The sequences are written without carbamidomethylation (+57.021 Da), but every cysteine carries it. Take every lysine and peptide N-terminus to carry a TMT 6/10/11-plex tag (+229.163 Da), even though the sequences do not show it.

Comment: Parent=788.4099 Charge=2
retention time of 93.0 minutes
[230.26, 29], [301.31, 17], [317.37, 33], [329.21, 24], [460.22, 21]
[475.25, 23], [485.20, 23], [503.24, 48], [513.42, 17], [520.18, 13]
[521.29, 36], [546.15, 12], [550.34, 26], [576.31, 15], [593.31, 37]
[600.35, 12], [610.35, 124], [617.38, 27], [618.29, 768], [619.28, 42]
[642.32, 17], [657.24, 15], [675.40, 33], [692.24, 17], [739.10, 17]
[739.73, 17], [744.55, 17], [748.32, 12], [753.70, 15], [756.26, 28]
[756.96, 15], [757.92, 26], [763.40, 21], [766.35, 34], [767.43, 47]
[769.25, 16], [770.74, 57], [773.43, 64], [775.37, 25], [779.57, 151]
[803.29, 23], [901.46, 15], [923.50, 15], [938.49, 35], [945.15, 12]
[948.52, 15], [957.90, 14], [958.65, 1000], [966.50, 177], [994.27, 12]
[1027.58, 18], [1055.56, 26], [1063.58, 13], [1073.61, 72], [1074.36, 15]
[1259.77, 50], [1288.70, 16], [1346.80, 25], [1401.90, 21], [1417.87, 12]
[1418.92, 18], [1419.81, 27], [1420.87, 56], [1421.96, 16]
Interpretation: SWN(deam)GQYPPQLR (99%)
PTMs: deamidation on N3 | Chemical formula: C69[13C]4H107N18[15N]O20 | Protein: dihydropyrimidine dehydrogenase (NADP(+)) (PAPYR_2780, A0ABQ8UP25) | Organism: Paratrimastix pyriformis | Neutral mass: 1574.805 Da | Order taken from the database: P7-L10
Labelled peaks: 610.35 y5, 773.43 y6, 958.65 y8, 1073.61 y9, 1259.77 y10, 317.37 b1, 503.24 b2, 618.29 b3, 675.40 b4, 803.29 b5, 966.50 b6, 1401.90 b10, 593.31 y5-NH3, 1055.56 y9-H2O, 485.20 b2-H2O, 475.25 a2, 775.37 a5, 938.49 a6, 779.57 precursor-H2O(2+), 619.28 b3 M+1

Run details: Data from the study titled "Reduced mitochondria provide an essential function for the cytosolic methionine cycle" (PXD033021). The sample derives from Paratrimastix pyriformis. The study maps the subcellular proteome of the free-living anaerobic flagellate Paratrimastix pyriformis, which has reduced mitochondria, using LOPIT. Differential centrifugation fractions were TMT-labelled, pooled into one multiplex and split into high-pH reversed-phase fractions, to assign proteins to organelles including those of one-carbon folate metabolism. The sample: material: cells; tmt channels: differential centrifugation subcellular fractions (LOPIT). Protein cleavage by trypsin. Measured on Orbitrap Fusion (CID). Fragment m/z values are accurate only to about 0.5.